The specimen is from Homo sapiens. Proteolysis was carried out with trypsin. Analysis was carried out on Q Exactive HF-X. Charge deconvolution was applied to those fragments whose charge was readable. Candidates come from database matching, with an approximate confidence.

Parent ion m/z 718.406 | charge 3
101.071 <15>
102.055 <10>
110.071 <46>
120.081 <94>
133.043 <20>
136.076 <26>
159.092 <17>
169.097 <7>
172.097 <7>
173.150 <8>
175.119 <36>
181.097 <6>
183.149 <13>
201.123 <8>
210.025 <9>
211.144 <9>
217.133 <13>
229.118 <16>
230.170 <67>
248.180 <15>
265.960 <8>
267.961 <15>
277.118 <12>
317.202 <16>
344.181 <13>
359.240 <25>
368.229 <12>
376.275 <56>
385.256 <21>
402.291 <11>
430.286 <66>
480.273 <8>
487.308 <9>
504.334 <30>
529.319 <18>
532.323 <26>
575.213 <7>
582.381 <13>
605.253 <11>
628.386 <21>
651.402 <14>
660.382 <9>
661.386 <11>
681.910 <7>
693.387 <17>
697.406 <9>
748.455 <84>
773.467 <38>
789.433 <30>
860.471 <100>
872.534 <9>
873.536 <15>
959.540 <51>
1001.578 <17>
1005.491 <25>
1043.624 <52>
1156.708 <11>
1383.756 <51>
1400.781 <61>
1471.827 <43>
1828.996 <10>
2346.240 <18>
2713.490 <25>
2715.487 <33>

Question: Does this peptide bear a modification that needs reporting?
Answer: Yes. Modification(s): a TMT 6/10/11-plex tag on the N-terminus and a TMT 6/10/11-plex tag on K15.

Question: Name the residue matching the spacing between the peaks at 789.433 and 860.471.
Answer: With a residue mass of 71.037, alanine (A) matches the gap of 71.038.

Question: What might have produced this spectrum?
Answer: [TMT6plex]-GLEYPAVVEFAPFQK[TMT6plex]
Estimated probability: 0.99
Other contenders: -

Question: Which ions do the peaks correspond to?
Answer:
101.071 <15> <imm(Q)>
102.055 <10> <imm(E)>
110.071 <46> <none>
120.081 <94> <imm(F)>
133.043 <20> <none>
136.076 <26> <imm(Y)>
159.092 <17> <none>
169.097 <7> <none>
172.097 <7> <none>
173.150 <8> <none>
175.119 <36> <none>
181.097 <6> <none>
183.149 <13> <none>
201.123 <8> <none>
210.025 <9> <none>
211.144 <9> <none>
217.133 <13> <none>
229.118 <16> <none>
230.170 <67> <whole tag>
248.180 <15> <none>
265.960 <8> <none>
267.961 <15> <none>
277.118 <12> <none>
317.202 <16> <none>
344.181 <13> <none>
359.240 <25> <none>
368.229 <12> <none>
376.275 <56> <y_1>
385.256 <21> <none>
402.291 <11> <none>
430.286 <66> <none>
480.273 <8> <none>
487.308 <9> <y_2-NH3>
504.334 <30> <y_2>
529.319 <18> <b_3>
532.323 <26> <none>
575.213 <7> <none>
582.381 <13> <none>
605.253 <11> <none>
628.386 <21> <none>
651.402 <14> <y_3>
660.382 <9> <none>
661.386 <11> <none>
681.910 <7> <none>
693.387 <17> <none>
697.406 <9> <none>
748.455 <84> <y_4>
773.467 <38> <none>
789.433 <30> <b_5>
860.471 <100> <b_6>
872.534 <9> <none>
873.536 <15> <none>
959.540 <51> <b_7>
1001.578 <17> <none>
1005.491 <25> <none>
1043.624 <52> <none>
1156.708 <11> <none>
1383.756 <51> <none>
1400.781 <61> <none>
1471.827 <43> <none>
1828.996 <10> <none>
2346.240 <18> <none>
2713.490 <25> <none>
2715.487 <33> <none>

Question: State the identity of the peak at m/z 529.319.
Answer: At m/z 529.319: b_3, corresponding to the first 3 residues (GLE), charge 1+.